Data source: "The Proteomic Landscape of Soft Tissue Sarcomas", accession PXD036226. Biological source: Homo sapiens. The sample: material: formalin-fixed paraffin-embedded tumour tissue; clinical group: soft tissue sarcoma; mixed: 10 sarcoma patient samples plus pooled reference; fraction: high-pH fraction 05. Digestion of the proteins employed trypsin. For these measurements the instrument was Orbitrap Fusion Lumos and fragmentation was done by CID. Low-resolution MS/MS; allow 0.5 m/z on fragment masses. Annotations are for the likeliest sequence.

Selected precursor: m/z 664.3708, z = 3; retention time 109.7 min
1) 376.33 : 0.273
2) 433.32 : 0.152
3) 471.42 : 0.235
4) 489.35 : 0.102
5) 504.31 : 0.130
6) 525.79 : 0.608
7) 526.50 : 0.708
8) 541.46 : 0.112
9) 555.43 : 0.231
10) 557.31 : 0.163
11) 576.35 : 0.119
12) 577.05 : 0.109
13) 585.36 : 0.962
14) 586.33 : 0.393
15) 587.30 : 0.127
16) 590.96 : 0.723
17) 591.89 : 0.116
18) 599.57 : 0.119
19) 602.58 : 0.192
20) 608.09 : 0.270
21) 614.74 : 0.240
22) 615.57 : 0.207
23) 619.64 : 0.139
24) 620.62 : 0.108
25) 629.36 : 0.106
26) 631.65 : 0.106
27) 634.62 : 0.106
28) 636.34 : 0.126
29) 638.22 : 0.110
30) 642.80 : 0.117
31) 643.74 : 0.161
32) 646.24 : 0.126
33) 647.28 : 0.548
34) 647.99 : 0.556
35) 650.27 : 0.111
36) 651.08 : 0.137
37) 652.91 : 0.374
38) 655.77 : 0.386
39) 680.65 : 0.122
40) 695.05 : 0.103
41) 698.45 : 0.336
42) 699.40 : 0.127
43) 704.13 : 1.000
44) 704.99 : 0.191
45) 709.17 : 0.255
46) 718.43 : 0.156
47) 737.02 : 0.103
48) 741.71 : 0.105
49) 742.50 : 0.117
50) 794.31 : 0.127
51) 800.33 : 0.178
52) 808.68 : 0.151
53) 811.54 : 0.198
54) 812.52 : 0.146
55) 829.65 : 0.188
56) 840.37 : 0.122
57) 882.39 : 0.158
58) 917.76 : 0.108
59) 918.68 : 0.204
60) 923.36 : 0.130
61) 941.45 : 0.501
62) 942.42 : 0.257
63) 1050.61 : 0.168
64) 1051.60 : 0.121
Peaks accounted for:
585.36 y5
698.45 y6 +I
811.54 y7 +L
1050.61 y10 +PAA
525.79 y10 2+
576.35 y11 2+ +T
557.31 b3 +(tmt)-DPD
840.37 b5 +PW
941.45 b6 +T
555.43 b8 2+ +PA
590.96 b9 2+ +A
647.28 b10 2+ +L
704.13 b11 2+ +I
636.34 b4-H2O
586.33 y5 isotope
699.40 y6 isotope
942.42 b6 isotope
1051.60 y10 isotope
Proposed peptide: (tmt)-DPDPWTPAALIPEALR (confidence 90%)
Protein's organism: Homo sapiens
Neutral mass: 1990.091 Da